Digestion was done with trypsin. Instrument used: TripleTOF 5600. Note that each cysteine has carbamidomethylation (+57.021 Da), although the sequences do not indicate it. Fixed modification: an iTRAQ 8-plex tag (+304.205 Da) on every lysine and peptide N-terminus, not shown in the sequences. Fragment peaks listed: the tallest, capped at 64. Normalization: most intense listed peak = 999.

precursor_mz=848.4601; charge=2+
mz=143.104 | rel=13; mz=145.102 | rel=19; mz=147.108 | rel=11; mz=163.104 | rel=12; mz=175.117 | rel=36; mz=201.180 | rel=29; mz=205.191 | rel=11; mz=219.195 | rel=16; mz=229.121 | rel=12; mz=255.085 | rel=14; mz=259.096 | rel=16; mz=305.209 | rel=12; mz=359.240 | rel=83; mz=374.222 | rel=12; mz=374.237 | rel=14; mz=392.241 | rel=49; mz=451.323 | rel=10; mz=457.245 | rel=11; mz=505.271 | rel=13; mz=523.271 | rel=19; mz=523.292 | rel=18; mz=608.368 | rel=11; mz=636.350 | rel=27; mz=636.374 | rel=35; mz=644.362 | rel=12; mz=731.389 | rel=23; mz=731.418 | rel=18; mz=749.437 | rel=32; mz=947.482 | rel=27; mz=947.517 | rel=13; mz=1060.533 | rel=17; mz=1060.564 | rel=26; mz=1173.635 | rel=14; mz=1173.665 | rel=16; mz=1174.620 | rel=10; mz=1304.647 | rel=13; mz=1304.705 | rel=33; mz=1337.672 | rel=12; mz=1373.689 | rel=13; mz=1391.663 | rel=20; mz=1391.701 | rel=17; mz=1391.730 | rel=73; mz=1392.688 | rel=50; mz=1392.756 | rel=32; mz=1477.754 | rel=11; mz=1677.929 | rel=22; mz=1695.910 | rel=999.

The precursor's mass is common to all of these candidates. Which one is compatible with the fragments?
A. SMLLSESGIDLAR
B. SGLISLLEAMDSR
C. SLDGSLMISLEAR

A = SMLLSESGIDLAR. The b and y ion matches total 12 for A, 3 for B and 3 for C.

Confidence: very high
Ions assigned: 359.24 [y3], 392.24 [b1], 175.12 [y1], 636.37 [b3], 1304.71 [y12], 947.48 [y9], 1060.56 [y10], 523.29 [b2], 731.42 [y7], 1173.64 [y11], 947.52 [b6-H2O], 505.27 [b2-H2O], 1337.67 [b10], 644.36 [y6], 457.25 [y4-NH3], 608.37 [a3]